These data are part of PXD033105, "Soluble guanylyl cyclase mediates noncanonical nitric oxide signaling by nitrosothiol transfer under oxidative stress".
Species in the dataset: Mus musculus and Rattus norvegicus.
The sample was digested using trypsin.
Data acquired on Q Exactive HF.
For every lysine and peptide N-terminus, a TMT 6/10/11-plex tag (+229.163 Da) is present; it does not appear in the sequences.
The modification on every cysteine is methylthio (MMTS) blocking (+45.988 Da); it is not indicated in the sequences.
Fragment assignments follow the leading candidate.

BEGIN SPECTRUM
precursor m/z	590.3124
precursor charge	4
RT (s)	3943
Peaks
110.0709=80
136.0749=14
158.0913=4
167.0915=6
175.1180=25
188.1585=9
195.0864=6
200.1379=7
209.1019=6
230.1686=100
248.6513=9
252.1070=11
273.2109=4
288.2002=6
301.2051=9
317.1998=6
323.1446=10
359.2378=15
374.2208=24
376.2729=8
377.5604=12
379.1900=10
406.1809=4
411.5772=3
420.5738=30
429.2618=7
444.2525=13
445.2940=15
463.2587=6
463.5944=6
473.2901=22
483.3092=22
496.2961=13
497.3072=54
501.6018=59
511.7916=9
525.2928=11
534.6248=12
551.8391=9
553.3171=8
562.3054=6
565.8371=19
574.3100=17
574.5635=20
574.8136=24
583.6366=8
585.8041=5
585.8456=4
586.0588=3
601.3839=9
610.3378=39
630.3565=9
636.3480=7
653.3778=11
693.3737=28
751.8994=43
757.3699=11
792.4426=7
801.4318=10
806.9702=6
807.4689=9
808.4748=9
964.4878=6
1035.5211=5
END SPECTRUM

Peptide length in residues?
A total of 18 residues.

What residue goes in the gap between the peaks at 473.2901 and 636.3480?
The match is tyrosine (Y): gap 163.0579, residue mass 163.0633.

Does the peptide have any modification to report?
Yes (oxidation on M12).

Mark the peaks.
175.1180 = y1, 288.2002 = y2, 359.2378 = y3, 496.2961 = y4, 248.6513 = y4^2, 553.3171 = y5, 610.3378 = y6, 757.3699 = y7, 379.1900 = y7^2, 317.1998 = b1, 374.2208 = b2, 473.2901 = b3, 636.3480 = b4, 497.3072 = b5^2, 565.8371 = b6^2, 377.5604 = b6^3, 630.3565 = b7^2, 420.5738 = b7^3, 444.2525 = b8^3, 463.2587 = b9^3, 751.8994 = b10^2, 501.6018 = b10^3, 801.4318 = b11^2, 534.6248 = b11^3, 583.6366 = b12^3, 158.0913 = y1-NH3, 693.3737 = y7-CH4SO, 792.4426 = y8-CH4SO, 964.4878 = y10-CH4SO, 1035.5211 = y11-CH4SO, 445.2940 = a3, 574.3100 = precursor-CH4SO^4, 585.8041 = precursor-H2O^4, 586.0588 = precursor-NH3^4, 167.0915 = internal GH-CO, 195.0864 = internal GH, 209.1019 = internal HA, 252.1070 = internal GGH, 323.1446 = internal GGHA, 110.0709 = immonium H, 136.0749 = immonium Y, 230.1686 = whole tag, 463.5944 = b9^3 isotope, 574.5635 = precursor-CH4SO^4 isotope, 574.8136 = precursor-CH4SO^4 2nd isotope

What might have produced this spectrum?
SGVYKHEAGDVM(ox)GGHAIR (prob. 0.99)

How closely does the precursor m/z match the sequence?
By calculation the m/z is 590.3152, which means an error of -4.7 ppm.

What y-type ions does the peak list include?
y1, y2, y3, y4, y5, y6 and y7.

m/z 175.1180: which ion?
m/z 175.1180 is identified as y1, representing the last residue (R), charge 1+.